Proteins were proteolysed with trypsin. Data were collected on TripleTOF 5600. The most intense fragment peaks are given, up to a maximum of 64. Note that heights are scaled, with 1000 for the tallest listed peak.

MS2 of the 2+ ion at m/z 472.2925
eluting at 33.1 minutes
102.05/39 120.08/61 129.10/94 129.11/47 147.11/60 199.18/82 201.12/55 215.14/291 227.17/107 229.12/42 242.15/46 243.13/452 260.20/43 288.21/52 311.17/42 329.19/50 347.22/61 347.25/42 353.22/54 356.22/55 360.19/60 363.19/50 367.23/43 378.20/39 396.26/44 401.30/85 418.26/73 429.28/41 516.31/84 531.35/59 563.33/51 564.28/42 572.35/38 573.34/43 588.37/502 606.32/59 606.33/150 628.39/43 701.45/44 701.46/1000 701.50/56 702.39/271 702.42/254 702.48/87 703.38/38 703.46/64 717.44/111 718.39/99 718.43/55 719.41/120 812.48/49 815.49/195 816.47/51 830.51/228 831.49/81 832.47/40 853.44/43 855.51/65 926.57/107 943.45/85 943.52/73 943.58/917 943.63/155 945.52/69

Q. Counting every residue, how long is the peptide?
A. 9 residues in total.

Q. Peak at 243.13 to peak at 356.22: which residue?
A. Gap 113.09: leucine or isoleucine (L/I), residue mass 113.08.

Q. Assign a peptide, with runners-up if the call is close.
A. LELGIASLK
Assignment confidence: secure, 99%

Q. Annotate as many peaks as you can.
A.
701.46	y7
943.58	precursor
588.37	y6
243.13	b2
215.14	a2
830.51	y8
418.26	y4
347.22	y3
147.11	y1
531.35	y5
356.22	b3
201.12	y4-NH3(2+)
812.48	y8-H2O
242.15	GIA internal
260.20	y2
102.05	immonium E

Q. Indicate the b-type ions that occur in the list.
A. b2 and b3.

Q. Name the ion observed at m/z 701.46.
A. The ion y7 accounts for m/z 701.46: the last 7 residues (LGIASLK), charge 1+.